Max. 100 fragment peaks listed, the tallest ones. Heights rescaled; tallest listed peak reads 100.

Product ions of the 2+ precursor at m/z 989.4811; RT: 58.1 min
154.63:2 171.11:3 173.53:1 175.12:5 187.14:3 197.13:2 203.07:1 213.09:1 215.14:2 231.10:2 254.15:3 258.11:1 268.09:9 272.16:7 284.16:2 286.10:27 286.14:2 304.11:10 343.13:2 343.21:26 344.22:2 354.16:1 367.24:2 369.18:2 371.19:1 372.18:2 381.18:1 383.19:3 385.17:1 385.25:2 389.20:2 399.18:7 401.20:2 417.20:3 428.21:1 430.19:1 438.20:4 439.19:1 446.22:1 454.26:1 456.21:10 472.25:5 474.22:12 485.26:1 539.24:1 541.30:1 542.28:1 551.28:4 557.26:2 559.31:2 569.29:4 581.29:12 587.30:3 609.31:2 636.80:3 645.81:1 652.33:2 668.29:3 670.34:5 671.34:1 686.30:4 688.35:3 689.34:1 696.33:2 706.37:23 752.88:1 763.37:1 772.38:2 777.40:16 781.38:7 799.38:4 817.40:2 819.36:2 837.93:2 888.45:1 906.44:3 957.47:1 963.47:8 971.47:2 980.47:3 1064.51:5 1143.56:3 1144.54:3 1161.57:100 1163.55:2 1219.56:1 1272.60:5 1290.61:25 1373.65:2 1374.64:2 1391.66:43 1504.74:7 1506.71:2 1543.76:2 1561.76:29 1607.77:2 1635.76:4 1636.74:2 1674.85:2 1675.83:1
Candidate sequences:
  DSTIGLTEPTGEAPHEPAR 0.99
Formula: C83H132N24O32
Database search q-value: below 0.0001
From protein: Transferrin-like domain-containing protein (A0A8R2AJ17)
Protein positions: 700-718
Protein's organism: Bombyx mori
Residues whose order the peaks leave open: D1-S2, P17-A18
Interpreted peaks: 171.11 -> internal-IG | 175.12 -> y1 | 187.14 -> internal-TI-CO | 197.13 -> internal-TI-H2O | 203.07 -> b2 | 213.09 -> internal-TE-H2O | 215.14 -> internal-TI | 231.10 -> internal-TE | 254.15 -> internal-TIG-H2O | 258.11 -> internal-GEA | 272.16 -> internal-TIG | 286.10 -> b3-H2O | 304.11 -> b3 | 343.21 -> y3 | 385.17 -> internal-EPTG | 385.25 -> internal-TIGL | 389.20 -> a4 | 401.20 -> internal-GLTE | 417.20 -> b4 | 446.22 -> a5 | 456.21 -> b5-H2O | 472.25 -> y4 | 474.22 -> b5 | 559.31 -> a6 | 569.29 -> b6-H2O | 581.29 -> y11++ | 587.30 -> b6 | 609.31 -> y5 | 636.80 -> y12-H2O++ | 645.81 -> y12++ | 670.34 -> b7-H2O | 688.35 -> b7 | 689.34 -> y6-NH3 | 696.33 -> y13++ | 706.37 -> y6 | 752.88 -> y14++ | 772.38 -> y15-H2O++ | 777.40 -> y7 | 781.38 -> y15++ | 799.38 -> b8-H2O | 817.40 -> b8 | 837.93 -> y16++ | 888.45 -> y17++ | 906.44 -> y8 | 963.47 -> y9 | 980.47 -> parent-H2O++ | 1064.51 -> y10 | 1143.56 -> y11-H2O | 1144.54 -> y11-NH3 | 1161.57 -> y11 | 1272.60 -> b13 | 1290.61 -> y12 | 1373.65 -> y13-H2O | 1374.64 -> y13-NH3 | 1391.66 -> y13 | 1504.74 -> y14 | 1506.71 -> b15 | 1543.76 -> y15-H2O | 1561.76 -> y15 | 1635.76 -> b16 | 1674.85 -> y16

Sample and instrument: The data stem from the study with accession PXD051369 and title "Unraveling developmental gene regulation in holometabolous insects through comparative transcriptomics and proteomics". Taxon: Bombyx mori. Experimental condition: material: whole animal; time: pupa, day 3 post-pupation; stage: pupa. The proteins were cleaved with trypsin. Run on Orbitrap Exploris 480, fragmented with HCD.